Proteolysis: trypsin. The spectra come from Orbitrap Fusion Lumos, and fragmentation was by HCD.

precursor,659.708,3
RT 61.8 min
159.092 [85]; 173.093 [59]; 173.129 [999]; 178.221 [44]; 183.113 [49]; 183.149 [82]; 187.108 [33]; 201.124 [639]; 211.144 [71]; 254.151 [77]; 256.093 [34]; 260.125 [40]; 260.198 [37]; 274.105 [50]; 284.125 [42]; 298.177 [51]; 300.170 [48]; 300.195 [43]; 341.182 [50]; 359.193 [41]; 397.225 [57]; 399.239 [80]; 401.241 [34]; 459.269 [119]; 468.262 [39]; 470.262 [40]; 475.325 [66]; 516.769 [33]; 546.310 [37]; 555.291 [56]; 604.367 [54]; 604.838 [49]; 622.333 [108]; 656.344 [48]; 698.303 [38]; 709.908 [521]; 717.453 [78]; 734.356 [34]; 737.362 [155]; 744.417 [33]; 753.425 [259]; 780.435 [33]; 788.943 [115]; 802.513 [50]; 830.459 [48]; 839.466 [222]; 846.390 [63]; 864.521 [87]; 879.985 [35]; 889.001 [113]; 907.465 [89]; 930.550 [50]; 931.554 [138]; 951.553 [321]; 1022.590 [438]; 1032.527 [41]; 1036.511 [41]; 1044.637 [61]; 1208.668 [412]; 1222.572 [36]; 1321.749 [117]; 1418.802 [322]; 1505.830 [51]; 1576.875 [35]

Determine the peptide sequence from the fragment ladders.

Neutral precursor mass: 1976.102 Da, from m/z 659.708 at charge 3+.

y series, reading in from the C-terminus, initial value water plus a proton (19.018):
y 475.325: +456.307 = a stretch that the mass alone does not identify
y 604.367: +129.042 = E
y 717.453: +113.086 = L/I
y 864.521: +147.068 = F
y 951.553: +87.032 = S
y 1022.590: +71.037 = A
y 1208.668: +186.078 = W
y 1321.749: +113.081 = L/I
y 1418.802: +97.053 = P
y 1505.830: +87.028 = S
y 1576.875: +71.045 = A
From the final y ion to the full peptide (MH+): 400.23 = a stretch that the mass alone does not identify

Series: b; read from: N-terminus; start: a proton (1.007):
b2 201.124: +200.117 = a gap that fits L/I + S, or T + V (order open)
b3 300.195: +99.071 = V
b4 401.241: +101.046 = T

These steps get as far as [200.117 Da]VTASPLWASFLE[456.307 Da], leaving the gaps open. I and L are not distinguished.

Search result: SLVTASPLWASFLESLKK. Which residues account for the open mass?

200.117: SL, 200.116 by calculation
456.307: SLKK, 456.306 by calculation
Peptide mass: 1976.098 Da (calculated).

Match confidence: 0.98
Assignments: imm W at 159.092 | internal TA at 173.093 | a2 at 173.129 | b2-H2O at 183.113 | internal PL-CO at 183.149 | b2 at 201.124 | internal PL at 211.144 | internal TAS at 260.125 | internal SPL at 298.177 | internal LW at 300.170 | b3 at 300.195 | internal VTAS at 359.193 | internal PLW at 397.225 | b4 at 401.241 | internal PLWA at 468.262 | y4 at 475.325 | internal PLWAS at 555.291 | y5 at 604.367 | y10++ at 604.838 | y12++ at 709.908 | y6 at 717.453 | y13-H2O++ at 744.417 | y13++ at 753.425 | y14-NH3++ at 780.435 | y14++ at 788.943 | y15-H2O++ at 830.459 | y15++ at 839.466 | y7 at 864.521 | y16++ at 889.001 | y8 at 951.553 | y9 at 1022.590 | y10 at 1208.668 | y11 at 1321.749 | y12 at 1418.802 | y13 at 1505.830 | y14 at 1576.875